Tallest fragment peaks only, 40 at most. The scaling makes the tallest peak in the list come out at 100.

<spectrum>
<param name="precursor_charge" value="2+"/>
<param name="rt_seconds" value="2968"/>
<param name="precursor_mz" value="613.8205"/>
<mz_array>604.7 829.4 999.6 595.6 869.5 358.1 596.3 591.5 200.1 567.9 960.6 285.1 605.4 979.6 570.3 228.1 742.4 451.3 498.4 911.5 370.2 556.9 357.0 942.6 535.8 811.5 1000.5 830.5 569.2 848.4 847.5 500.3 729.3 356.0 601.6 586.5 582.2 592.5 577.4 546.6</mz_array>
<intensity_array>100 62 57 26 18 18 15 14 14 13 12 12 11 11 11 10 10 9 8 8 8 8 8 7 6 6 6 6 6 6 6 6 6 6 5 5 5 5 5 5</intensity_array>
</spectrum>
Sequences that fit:
#1 [+57.0215]-GLGISEDLHTK | 80%
Assignments:
498.4  y4
742.4  y6
829.4  y7
942.6  y8
999.6  y9
500.3  y9^2
556.9  y10^2
228.1  b2
285.1  b3
729.3  b7
979.6  b9
811.5  y7-H2O
200.1  a2
370.2  a4
604.7  prec-H2O^2
830.5  y7+i
1000.5  y9+i

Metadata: Organism of origin: Bacillus subtilis subsp. subtilis str. 168. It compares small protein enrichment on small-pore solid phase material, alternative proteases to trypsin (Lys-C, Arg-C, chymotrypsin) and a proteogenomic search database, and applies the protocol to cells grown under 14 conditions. Conditions of this sample: strain: 168 trp+; material: cells; extract: trypsin digest; method: LTQ Orbitrap Elite, CID. Protease used: trypsin. The method of fragmentation was CID. Low-resolution MS/MS; allow 0.5 m/z on fragment masses.